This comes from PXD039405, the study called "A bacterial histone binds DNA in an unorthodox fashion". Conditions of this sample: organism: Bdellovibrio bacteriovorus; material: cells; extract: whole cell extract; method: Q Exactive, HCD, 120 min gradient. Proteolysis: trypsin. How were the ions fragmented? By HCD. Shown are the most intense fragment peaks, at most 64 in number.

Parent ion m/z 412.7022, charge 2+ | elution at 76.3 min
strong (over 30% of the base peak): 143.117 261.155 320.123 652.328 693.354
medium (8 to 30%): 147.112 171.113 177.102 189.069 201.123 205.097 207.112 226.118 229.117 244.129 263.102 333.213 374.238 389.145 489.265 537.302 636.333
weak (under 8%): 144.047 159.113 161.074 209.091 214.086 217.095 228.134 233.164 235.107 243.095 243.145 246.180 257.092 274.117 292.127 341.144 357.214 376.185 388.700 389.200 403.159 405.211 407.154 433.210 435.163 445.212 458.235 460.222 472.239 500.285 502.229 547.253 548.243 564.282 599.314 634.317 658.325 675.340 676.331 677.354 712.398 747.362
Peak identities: 147.112 y1, 261.155 y2, 374.238 y3, 489.265 y4, 636.333 y5, 693.354 y6, 189.069 b2, 243.145 y2-18, 244.129 y2-17, 357.214 y3-17, 472.239 y4-17, 675.340 y6-18, 676.331 y6-17, 161.074 a2, 177.102 GF-28 internal, 201.123 DL-28 internal, 205.097 GF internal, 228.134 LN internal, 229.117 DL internal, 235.107 FD-28 internal, 263.102 FD internal, 320.123 GFD internal, 376.185 FDL internal, 433.210 GFDL internal
Potential peptides:
1. MGFDLNK	high
Mods: none; Chemical formula: C36H57N9O11S; Mass error: +0.0 ppm; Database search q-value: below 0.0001; Taxon: Bdellovibrio bacteriovorus; Measured neutral mass: 823.390 Da